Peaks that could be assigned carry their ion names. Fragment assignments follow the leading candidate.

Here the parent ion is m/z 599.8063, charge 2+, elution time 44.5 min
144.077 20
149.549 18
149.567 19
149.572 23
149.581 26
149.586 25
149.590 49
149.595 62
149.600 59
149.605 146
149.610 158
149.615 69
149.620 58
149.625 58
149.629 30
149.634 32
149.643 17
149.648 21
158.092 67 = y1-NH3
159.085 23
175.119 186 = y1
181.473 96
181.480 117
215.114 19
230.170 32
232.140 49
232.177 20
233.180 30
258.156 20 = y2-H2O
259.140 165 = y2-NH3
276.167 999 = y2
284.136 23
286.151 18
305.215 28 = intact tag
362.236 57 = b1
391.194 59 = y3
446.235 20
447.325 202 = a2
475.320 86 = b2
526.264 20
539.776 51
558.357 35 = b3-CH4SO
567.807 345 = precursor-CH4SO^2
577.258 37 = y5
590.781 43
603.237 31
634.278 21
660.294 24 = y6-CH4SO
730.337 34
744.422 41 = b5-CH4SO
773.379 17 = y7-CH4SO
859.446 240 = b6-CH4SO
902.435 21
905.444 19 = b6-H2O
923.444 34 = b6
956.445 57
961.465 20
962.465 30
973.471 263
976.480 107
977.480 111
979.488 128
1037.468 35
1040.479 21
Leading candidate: [TMTpro]-GIM[Oxidation]GEDTR [0.99]
Modifications: a TMTpro tag on the N-terminus and oxidation on M3 | Precursor mass error: -0.3 ppm | Share of listed intensity explained: 53% | Source protein: A-kinase anchor protein SPHKAP (Sphkap, Q6NSW3) | Residues: 818-825 | Precursor neutral mass: 1197.598 Da | Residues the ladder does not order: G4-E5

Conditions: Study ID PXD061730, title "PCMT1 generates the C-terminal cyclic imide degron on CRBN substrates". The study's record names Homo sapiens and Mus musculus. Sample details: run type: fraction series; material: hippocampus; tmt channels: wild type and Crbn knockout mice (4 each); fraction: 14. Digest: trypsin. Spectra were recorded on Orbitrap Eclipse using HCD fragmentation.